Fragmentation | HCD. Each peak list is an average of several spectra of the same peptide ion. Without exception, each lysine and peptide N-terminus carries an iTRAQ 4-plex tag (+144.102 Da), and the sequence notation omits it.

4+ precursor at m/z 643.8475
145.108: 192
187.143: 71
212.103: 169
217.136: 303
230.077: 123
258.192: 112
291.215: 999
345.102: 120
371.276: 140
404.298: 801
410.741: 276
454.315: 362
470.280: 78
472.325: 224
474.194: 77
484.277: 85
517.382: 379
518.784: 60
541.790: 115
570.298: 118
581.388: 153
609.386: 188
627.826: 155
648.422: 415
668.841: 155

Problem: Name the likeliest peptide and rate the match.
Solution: IITHPNFN[Deamidated]GNTLDNDIMLIK
Confidence in the match: high
Not ruled out: nothing close

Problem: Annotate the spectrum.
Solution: 145.108 cleaved tag | 212.103 internal PN | 230.077 internal DN | 258.192 b1 | 291.215 y1 | 345.102 internal DND | 371.276 b2 | 404.298 y2 | 410.741 b6^2+ | 454.315 b3-H2O | 472.325 b3 | 474.194 internal PNFN[Deamidated] | 484.277 b7^2+ | 517.382 y3 | 541.790 b8^2+ | 570.298 b9^2+ | 581.388 a4 | 609.386 b4 | 648.422 y4 | 668.841 b11-H2O^2+

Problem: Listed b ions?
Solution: b1, b2, b3, b4, b6, b7, b8 and b9.

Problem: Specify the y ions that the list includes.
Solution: y1, y2, y3 and y4.